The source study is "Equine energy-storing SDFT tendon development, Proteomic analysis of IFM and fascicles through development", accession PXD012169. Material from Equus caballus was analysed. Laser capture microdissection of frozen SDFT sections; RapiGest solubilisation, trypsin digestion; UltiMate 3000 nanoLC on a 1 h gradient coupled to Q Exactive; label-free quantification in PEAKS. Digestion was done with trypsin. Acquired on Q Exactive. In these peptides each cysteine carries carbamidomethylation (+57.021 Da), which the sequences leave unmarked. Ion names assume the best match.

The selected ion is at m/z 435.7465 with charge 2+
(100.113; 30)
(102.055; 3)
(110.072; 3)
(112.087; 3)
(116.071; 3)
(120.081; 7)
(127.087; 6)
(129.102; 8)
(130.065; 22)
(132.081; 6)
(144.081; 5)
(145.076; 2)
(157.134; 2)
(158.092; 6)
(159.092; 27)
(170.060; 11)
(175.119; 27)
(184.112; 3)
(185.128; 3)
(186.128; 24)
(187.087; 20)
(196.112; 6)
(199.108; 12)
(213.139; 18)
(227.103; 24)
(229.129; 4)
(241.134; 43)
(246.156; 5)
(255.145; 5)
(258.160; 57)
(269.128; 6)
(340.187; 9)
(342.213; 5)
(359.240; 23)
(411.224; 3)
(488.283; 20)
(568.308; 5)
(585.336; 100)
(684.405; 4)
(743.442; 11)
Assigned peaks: {"175.119": "y1", "246.156": "y2", "359.240": "y3", "488.283": "y4", "585.336": "y5", "684.405": "y6", "158.092": "y1-NH3", "229.129": "y2-NH3", "342.213": "y3-NH3", "568.308": "y5-NH3", "258.160": "a2", "157.134": "LA-CO internal", "185.128": "LA internal", "199.108": "PE-CO internal", "227.103": "PE internal", "340.187": "PEL internal", "411.224": "PELA internal", "102.055": "immonium E", "112.087": "immonium R-NH3", "159.092": "immonium W"}
Plausible peptides:
- WVPELAR (prob. 99%)
Formula: C41H63N11O10
Precursor error: +2.9 ppm
Bond coverage: 6 of 6